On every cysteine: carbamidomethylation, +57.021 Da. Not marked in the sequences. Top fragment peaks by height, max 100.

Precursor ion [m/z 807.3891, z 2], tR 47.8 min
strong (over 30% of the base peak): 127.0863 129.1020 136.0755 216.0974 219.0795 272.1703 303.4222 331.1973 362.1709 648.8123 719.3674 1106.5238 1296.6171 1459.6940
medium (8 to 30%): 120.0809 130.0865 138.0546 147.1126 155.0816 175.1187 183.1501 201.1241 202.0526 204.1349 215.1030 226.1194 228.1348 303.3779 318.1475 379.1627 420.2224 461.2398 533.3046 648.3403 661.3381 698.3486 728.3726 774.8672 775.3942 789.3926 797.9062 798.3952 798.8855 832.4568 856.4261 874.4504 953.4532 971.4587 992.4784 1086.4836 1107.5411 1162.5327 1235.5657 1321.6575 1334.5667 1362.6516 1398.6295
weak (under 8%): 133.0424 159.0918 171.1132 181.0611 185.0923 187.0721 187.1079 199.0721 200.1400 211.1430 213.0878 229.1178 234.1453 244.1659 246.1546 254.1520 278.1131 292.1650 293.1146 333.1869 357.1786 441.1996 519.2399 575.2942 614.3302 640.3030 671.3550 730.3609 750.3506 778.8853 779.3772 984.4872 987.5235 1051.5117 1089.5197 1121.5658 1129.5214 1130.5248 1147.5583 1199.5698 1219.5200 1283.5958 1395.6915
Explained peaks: y1 (147.1126) | y2 (234.1453) | y3 (331.1973) | y6 (661.3381) | y8 (874.4504) | y9 (987.5235) | y10 (1147.5583) | y13 (1362.6516) | y14 (1459.6940) | y14^2 (730.3609) | y15^2 (778.8853) | b2 (155.0816) | b10 (953.4532) | b13 (1283.5958) | y1-18 (129.1020) | y1-17 (130.0865) | y8-18 (856.4261) | y10-17 (1130.5248) | b11-18 (992.4784) | a2 (127.0863) | parent-18^2 (798.3952) | parent-17^2 (798.8855) | int. GGT (216.0974) | imm C(cam) (133.0424)
Top hit: GPPGGTCLNVGCIPSK
Chance of being right: 0.99
Modifications: only the fixed ones | Theoretical neutral mass: 1612.7701 Da | Share of listed intensity explained: 29% | Observed mass: 1612.764 Da | Order taken from the database: G4-T6, N9-V10, G11-I13

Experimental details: The digesting enzyme was trypsin. Fragmentation technique: HCD.